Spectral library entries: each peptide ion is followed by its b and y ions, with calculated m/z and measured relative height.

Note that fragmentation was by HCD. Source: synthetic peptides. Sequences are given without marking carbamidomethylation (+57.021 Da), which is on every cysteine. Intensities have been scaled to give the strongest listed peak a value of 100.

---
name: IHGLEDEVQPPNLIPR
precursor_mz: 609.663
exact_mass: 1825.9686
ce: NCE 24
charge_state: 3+
peak_mz: [251.150, 272.172, 355.221, 385.256, 397.688, 403.748, 447.222, 467.777, 511.251, 550.298, 559.777, 612.383, 665.325, 709.436, 721.867, 794.368, 806.488, 857.450, 893.436, 934.547, 1021.495]
height: [1, 8, 5, 3, 8, 100, 10, 2, 4, 3, 1, 2, 4, 14, 1, 42, 73, 1, 25, 5, 33]
label: ["b2", "y2", "y6^2", "y3", "b7^2", "y7^2", "b8^2", "y8^2", "b9^2", "b5", "b10^2", "y5", "b6", "y6", "b13^2", "b7", "y7", "y15^2", "b8", "y8", "b9"]

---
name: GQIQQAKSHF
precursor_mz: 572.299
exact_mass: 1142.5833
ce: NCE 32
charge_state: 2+
peak_mz: [166.086, 186.087, 299.171, 303.145, 390.177, 423.217, 479.759, 518.272, 589.309, 717.368, 845.426, 958.510]
height: [11, 100, 30, 19, 13, 15, 29, 16, 19, 30, 36, 31]
label: ["y1", "b2", "b3", "y2", "y3", "y7^2", "y8^2", "y4", "y5", "y6", "y7", "y8"]

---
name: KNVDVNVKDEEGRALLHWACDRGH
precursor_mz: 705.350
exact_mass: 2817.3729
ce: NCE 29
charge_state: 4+
peak_mz: [156.077, 213.098, 243.145, 342.214, 369.199, 451.190, 457.241, 484.226, 516.925, 519.720, 556.309, 559.939, 594.323, 602.953, 640.010, 641.296, 644.257, 670.352, 683.994, 715.294, 725.715, 742.379, 755.031, 769.420, 774.884, 788.054, 817.401, 826.396, 834.439, 839.405, 859.419, 890.981, 897.433, 901.373, 903.926, 959.511, 961.440, 1012.542, 1025.487, 1038.432, 1075.021, 1132.043]
height: [61, 6, 11, 17, 17, 44, 22, 6, 6, 28, 11, 6, 6, 22, 33, 11, 44, 6, 17, 100, 11, 11, 17, 11, 17, 33, 6, 56, 11, 6, 39, 39, 61, 61, 17, 39, 39, 6, 28, 6, 6, 6]
label: ["y1", "y2", "b2", "b3", "y3", "y7^2", "b4", "y4", "y13^3", "y8^2", "b5", "y14^3", "b16^3", "y15^3", "b17^3", "y16^3", "y5", "b6", "y17^3", "y6", "b19^3", "b13^2", "y19^3", "b7", "y13^2", "y20^3", "b21^3", "y21^3", "b15^2", "y14^2", "y22^3", "b16^2", "y23^3", "y7", "y15^2", "b17^2", "y16^2", "b9", "y17^2", "y8", "y18^2", "y19^2"]

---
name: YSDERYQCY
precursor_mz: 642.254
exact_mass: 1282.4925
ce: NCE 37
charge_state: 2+
peak_mz: [182.081, 251.103, 342.112, 366.130, 470.170, 495.172, 651.273, 789.335, 814.337, 918.377, 942.395, 1033.404, 1102.426, 1120.436]
height: [42, 23, 57, 9, 4, 4, 56, 28, 22, 100, 39, 75, 10, 96]
label: ["y1", "b2", "y2", "b3", "y3", "b4", "b5", "y5", "b6", "y6", "b7", "y7", "b8", "y8"]

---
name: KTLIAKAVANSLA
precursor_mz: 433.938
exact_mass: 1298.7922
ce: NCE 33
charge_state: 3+
peak_mz: [203.139, 230.150, 328.229, 343.234, 363.747, 413.281, 448.800, 456.318, 505.821, 527.355, 535.832, 549.338, 655.450, 726.487, 825.556, 896.593, 1010.636, 1097.668]
height: [36, 44, 18, 49, 13, 38, 44, 100, 41, 85, 13, 38, 15, 28, 13, 8, 5, 3]
label: ["y2", "b2", "b6^2", "b3", "b7^2", "b8^2", "b9^2", "b4", "b10^2", "b5", "y11^2", "b11^2", "b6", "b7", "b8", "b9", "b10", "b11"]

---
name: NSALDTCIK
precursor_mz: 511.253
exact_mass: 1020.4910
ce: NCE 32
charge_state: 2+
peak_mz: [147.113, 202.082, 260.197, 273.119, 375.197, 386.203, 420.228, 501.230, 521.275, 636.302, 749.386, 820.423, 907.455]
height: [16, 70, 11, 31, 4, 2, 18, 1, 61, 90, 100, 78, 17]
label: ["y1", "b2", "y2", "b3", "y6^2", "b4", "y3", "b5", "y4", "y5", "y6", "y7", "y8"]

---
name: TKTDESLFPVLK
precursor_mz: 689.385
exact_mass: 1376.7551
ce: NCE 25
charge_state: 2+
peak_mz: [147.113, 230.150, 260.197, 331.198, 359.265, 446.225, 456.318, 510.256, 559.790, 575.267, 603.386, 638.861, 662.299, 716.471, 775.383, 803.503, 922.452, 932.545, 1047.572, 1118.573, 1148.620, 1231.657]
height: [13, 84, 18, 14, 2, 14, 49, 5, 1, 10, 18, 18, 5, 9, 9, 21, 22, 13, 23, 13, 100, 9]
label: ["y1", "b2", "y2", "b3", "y3", "b4", "y4", "b9^2", "b10^2", "b5", "y5", "y11^2", "b6", "y6", "b7", "y7", "b8", "y8", "y9", "b10", "y10", "b11"]

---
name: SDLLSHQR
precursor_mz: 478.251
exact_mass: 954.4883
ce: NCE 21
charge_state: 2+
peak_mz: [175.119, 203.066, 264.138, 303.178, 316.150, 320.680, 377.222, 429.234, 434.735, 440.236, 516.266, 527.268, 640.353, 653.325, 753.437, 781.384]
height: [7, 12, 3, 18, 68, 15, 78, 14, 12, 26, 5, 100, 53, 7, 13, 4]
label: ["y1", "b2", "y4^2", "y2", "b3", "y5^2", "y6^2", "b4", "y7^2", "y3", "b5", "y4", "y5", "b6", "y6", "b7"]

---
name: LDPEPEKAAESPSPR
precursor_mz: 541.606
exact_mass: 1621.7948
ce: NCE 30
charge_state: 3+
peak_mz: [228.632, 229.118, 272.148, 359.204, 456.257, 471.754, 536.275, 543.289, 584.801, 649.323, 672.331, 697.849, 743.368, 755.363, 814.405, 942.500, 1168.596]
height: [4, 10, 2, 2, 15, 8, 6, 13, 100, 6, 6, 32, 7, 3, 8, 4, 4]
label: ["y4^2", "b2", "y5^2", "y3", "y4", "y9^2", "y10^2", "y5", "y11^2", "y12^2", "y6", "y13^2", "y7", "y14^2", "y8", "y9", "y11"]